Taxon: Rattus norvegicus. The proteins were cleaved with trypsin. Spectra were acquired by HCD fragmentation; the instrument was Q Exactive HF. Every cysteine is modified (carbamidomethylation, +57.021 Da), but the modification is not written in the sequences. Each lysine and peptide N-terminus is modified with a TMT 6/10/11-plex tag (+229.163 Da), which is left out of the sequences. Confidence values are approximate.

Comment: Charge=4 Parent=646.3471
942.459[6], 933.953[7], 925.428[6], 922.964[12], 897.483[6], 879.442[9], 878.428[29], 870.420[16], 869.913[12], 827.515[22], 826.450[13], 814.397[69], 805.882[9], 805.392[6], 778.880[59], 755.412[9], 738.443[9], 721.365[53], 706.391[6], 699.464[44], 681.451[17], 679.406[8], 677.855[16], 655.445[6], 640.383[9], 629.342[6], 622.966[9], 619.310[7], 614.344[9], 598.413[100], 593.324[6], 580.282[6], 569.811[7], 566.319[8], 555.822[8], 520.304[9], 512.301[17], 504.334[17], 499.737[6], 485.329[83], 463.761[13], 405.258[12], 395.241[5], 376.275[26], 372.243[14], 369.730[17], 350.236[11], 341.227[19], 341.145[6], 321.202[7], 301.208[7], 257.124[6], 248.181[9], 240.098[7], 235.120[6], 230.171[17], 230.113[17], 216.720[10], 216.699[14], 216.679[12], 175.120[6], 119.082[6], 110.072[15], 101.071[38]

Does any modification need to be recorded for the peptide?
No reportable modification.

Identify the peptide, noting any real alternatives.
{"AALLTQQADSSEDREPHQK": "99%"}

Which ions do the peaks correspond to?
376.275: y1 +K; 504.334: y2 +Q; 321.202: y3(2+) +H; 738.443: y4 +P; 369.730: y4(2+); 512.301: y6(2+) +RE; 569.811: y7(2+) +D; 677.855: y9(2+) +SE; 721.365: y10(2+) +S; 778.880: y11(2+) +D; 814.397: y12(2+) +A; 878.428: y13(2+) +Q; 942.459: y14(2+) +Q; 301.208: b1 +A; 372.243: b2 +A; 485.329: b3 +L; 598.413: b4 +L; 699.464: b5 +T; 827.515: b6 +Q; 922.964: b15(2+); 805.392: y12-H2O(2+); 805.882: y12-NH3(2+); 869.913: y13-NH3(2+); 933.953: y14-NH3(2+); 681.451: b5-H2O; 230.113: int(TQ); 235.120: int(PH); 257.124: int(QQ); 101.071: imm(Q); 110.072: imm(H); 230.171: intact tag; 870.420: y13-NH3(2+) M+1

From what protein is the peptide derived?
Zinc phosphodiesterase ELAC protein 2 (Elac2, Q8CGS5), residues 791 to 809.

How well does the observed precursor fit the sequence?
Calculated m/z: 646.3448; error: +3.5 ppm.

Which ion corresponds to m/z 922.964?
The ion b15(2+) accounts for m/z 922.964: the first 15 residues (AALLTQQADSSEDRE), charge 2+.

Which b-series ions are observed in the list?
b1, b2, b3, b4, b5, b6 and b15.